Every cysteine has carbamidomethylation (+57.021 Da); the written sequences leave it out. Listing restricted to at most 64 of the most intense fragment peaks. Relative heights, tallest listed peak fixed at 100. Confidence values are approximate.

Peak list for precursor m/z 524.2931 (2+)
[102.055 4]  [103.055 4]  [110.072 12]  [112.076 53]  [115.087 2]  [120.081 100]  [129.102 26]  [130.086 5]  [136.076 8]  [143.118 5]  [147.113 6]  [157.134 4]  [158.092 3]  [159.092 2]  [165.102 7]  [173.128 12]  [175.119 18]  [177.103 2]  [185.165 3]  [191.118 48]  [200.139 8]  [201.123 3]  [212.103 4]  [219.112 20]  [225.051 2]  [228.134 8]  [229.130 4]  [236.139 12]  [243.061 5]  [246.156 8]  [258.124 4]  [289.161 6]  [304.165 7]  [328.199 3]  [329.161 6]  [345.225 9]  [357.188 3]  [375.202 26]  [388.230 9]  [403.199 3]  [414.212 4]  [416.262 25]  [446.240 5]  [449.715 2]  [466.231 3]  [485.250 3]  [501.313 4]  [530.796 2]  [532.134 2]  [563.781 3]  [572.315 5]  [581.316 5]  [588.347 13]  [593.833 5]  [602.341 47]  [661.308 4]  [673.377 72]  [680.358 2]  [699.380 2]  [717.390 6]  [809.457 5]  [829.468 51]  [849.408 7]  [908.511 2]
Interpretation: AFRAAREAR
How sure: very likely
Alternative assignments: none found
Mods: none
Calculated mass: 1046.5734 Da
Explained intensity: 54%
Residues whose order the peaks leave open: A1-F2, R3-A4, A5-R6
Peak annotations:
[102.055 4] [imm E]  [103.055 4] [none]  [110.072 12] [none]  [112.076 53] [none]  [115.087 2] [none]  [120.081 100] [imm F]  [129.102 26] [none]  [130.086 5] [none]  [136.076 8] [none]  [143.118 5] [none]  [147.113 6] [none]  [157.134 4] [none]  [158.092 3] [y1-NH3]  [159.092 2] [none]  [165.102 7] [none]  [173.128 12] [none]  [175.119 18] [y1]  [177.103 2] [none]  [185.165 3] [none]  [191.118 48] [a2]  [200.139 8] [none]  [201.123 3] [none]  [212.103 4] [none]  [219.112 20] [b2]  [225.051 2] [none]  [228.134 8] [none]  [229.130 4] [y2-NH3]  [236.139 12] [none]  [243.061 5] [none]  [246.156 8] [y2]  [258.124 4] [none]  [289.161 6] [none]  [304.165 7] [none]  [328.199 3] [b6-H2O^2+]  [329.161 6] [none]  [345.225 9] [none]  [357.188 3] [y3-H2O]  [375.202 26] [y3]  [388.230 9] [none]  [403.199 3] [none]  [414.212 4] [none]  [416.262 25] [none]  [446.240 5] [none]  [449.715 2] [none]  [466.231 3] [none]  [485.250 3] [none]  [501.313 4] [none]  [530.796 2] [none]  [532.134 2] [none]  [563.781 3] [none]  [572.315 5] [none]  [581.316 5] [none]  [588.347 13] [none]  [593.833 5] [none]  [602.341 47] [y5]  [661.308 4] [none]  [673.377 72] [b6]  [680.358 2] [none]  [699.380 2] [none]  [717.390 6] [none]  [809.457 5] [none]  [829.468 51] [y7]  [849.408 7] [none]  [908.511 2] [none]

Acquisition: Origin (species): Homo sapiens. Sample details: material: macrophage secretome; strain: primary macrophages; method: LC-MS/MS, Q Exactive. Note that fragmentation was by HCD.